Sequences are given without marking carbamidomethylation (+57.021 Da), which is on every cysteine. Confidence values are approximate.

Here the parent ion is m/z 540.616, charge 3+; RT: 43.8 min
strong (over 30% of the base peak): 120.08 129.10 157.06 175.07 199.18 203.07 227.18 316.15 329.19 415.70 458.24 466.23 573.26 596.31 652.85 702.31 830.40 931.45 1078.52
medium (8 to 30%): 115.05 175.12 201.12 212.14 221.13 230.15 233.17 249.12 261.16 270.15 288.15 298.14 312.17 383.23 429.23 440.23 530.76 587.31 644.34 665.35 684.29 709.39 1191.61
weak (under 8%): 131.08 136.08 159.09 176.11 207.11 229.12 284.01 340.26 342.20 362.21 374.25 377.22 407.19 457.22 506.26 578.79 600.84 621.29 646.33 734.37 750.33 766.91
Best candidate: SDLLLFTKEDEPGR (prob. 99%)
Modified residues: none; Elemental formula: C71H114N18O25; Explained intensity: 86%; Backbone bonds with an ion: 12 of 13; Protein match: Regulator of G-protein signaling 3 (RGS3, P49796); Position in protein: 593-606; Taxon: Homo sapiens; Neutral mass: 1618.826 Da
Annotated peaks: 175.12 [y1]; 329.19 [y3]; 458.24 [y4]; 573.26 [y5]; 702.31 [y6]; 830.40 [y7]; 415.70 [y7^2+]; 931.45 [y8]; 466.23 [y8^2+]; 1078.52 [y9]; 1191.61 [y10]; 596.31 [y10^2+]; 652.85 [y11^2+]; 709.39 [y12^2+]; 766.91 [y13^2+]; 203.07 [b2]; 316.15 [b3]; 429.23 [b4]; 312.17 [y3-NH3]; 440.23 [y4-H2O]; 684.29 [y6-H2O]; 407.19 [y7-NH3^2+]; 457.22 [y8-H2O^2+]; 530.76 [y9-H2O^2+]; 587.31 [y10-H2O^2+]; 298.14 [b3-H2O]; 175.07 [a2]; 288.15 [a3]; 199.18 [internal-LL-CO]; 201.12 [internal-DL-CO]; 212.14 [internal-TK-H2O]; 221.13 [internal-FT-CO]; 227.18 [internal-LL]; 229.12 [internal-DL]; 230.15 [internal-TK]; 233.17 [internal-LF-CO]; 249.12 [internal-FT]; 261.16 [internal-LF]; 340.26 [internal-LLL]; 342.20 [internal-DLL]; 362.21 [internal-LFT]; 374.25 [internal-LLF]; 377.22 [internal-FTK]; 506.26 [internal-FTKE]; 120.08 [F immonium]

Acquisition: The sample was sourced from Homo sapiens. Fragmentation technique: HCD.